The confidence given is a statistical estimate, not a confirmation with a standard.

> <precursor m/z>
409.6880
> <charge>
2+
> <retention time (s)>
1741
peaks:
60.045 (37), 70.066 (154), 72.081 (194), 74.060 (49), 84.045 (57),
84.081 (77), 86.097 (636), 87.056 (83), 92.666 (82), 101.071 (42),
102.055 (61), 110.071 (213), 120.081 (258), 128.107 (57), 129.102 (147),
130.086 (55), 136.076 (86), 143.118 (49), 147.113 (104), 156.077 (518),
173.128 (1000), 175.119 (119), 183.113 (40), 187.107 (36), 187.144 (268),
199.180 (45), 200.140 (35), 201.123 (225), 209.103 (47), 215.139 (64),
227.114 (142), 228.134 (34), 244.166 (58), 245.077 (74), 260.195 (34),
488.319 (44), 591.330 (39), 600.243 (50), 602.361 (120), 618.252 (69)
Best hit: SIEDFAH
Match probability: 80%
Peak annotations: a1 at 60.045, imm E-H2O at 84.045, imm L/I at 86.097, imm E at 102.055, imm H at 110.071, imm F at 120.081, y1 at 156.077, a2 at 173.128, b2-H2O at 183.113, b2 at 201.123, y2-H2O at 209.103, y2 at 227.114, internal-ED at 245.077, y5-H2O at 600.243, y5 at 618.252

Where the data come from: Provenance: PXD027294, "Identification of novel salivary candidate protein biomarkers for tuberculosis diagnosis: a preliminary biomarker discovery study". Source species: Homo sapiens. The proteins underwent trypsin digestion. The spectra come from Q Exactive, and fragmentation was by HCD.